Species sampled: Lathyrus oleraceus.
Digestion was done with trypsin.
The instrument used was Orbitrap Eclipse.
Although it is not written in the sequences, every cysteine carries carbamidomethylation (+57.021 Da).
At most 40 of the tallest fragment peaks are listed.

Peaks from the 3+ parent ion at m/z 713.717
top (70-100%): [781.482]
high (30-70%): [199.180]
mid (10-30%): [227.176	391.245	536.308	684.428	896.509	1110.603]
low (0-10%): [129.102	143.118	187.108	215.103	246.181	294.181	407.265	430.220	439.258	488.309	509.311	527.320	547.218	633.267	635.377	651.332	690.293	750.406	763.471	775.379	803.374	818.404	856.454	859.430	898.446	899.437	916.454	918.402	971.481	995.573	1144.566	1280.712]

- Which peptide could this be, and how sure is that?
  {"IIAGTAANM[Oxidation]GIDVDPPVLEVK": "99%"}

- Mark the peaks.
  129.102  y1-18
187.108  internal DV-28
199.180  a2
215.103  internal DV
227.176  b2
246.181  y2
294.181  internal PPV
391.245  y7(2+)
407.265  internal PPVL
439.258  internal PVLE
488.309  y4
509.311  b6-18
527.320  b6
536.308  internal PPVLE
635.377  internal PPVLEV
684.428  y6
763.471  y7-18
781.482  y7
859.430  b9
896.509  y8
898.446  b10-18
899.437  b10-17
916.454  b10
995.573  y9
1110.603  y10
1144.566  b12
1280.712  y12

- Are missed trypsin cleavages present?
  Missed sites: 0.

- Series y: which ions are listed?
  y2, y4, y6, y7, y8, y9, y10 and y12.

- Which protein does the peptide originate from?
  Large ribosomal subunit protein uL11c (KIW84_053169, A0A9D5AIF5, Pisum sativum), residues 197 to 217.

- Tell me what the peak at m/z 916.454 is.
  That peak, m/z 916.454, is b10: the first 10 residues (IIAGTAANMG), charge 1+.